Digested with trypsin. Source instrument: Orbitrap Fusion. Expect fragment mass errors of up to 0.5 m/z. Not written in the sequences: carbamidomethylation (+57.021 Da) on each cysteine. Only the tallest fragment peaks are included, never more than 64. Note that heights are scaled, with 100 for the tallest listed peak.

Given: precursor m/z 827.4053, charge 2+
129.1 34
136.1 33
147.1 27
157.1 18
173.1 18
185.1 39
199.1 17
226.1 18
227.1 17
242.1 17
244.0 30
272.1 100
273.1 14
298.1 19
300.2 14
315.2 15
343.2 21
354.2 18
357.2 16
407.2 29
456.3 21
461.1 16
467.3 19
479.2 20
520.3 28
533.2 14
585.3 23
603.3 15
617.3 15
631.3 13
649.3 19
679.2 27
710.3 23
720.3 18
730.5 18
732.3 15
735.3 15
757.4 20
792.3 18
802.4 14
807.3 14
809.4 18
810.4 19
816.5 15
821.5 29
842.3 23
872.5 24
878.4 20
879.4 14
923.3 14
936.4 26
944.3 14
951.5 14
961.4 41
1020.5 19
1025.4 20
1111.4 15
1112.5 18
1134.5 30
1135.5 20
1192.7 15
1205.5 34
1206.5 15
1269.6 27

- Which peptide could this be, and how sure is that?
  DGVIADFDTAELM(+15.99)LK (99%)

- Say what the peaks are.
  129.1 [y1-H2O] | 147.1 [y1] | 173.1 [b2] | 242.1 [y2-H2O] | 272.1 [b3] | 357.2 [a4] | 407.2 [y3] | 456.3 [b5] | 520.3 [y4] | 649.3 [y5] | 720.3 [y6] | 821.5 [y7] | 936.4 [y8] | 1134.5 [b11] | 1135.5 [b11 isotope] | 1269.6 [y11]

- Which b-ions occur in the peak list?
  b2, b3, b5 and b11.

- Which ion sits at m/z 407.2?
  Peak m/z 407.2 -> y3: the last 3 residues (MLK), charge 1+.

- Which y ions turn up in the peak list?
  y1, y3, y4, y5, y6, y7, y8 and y11.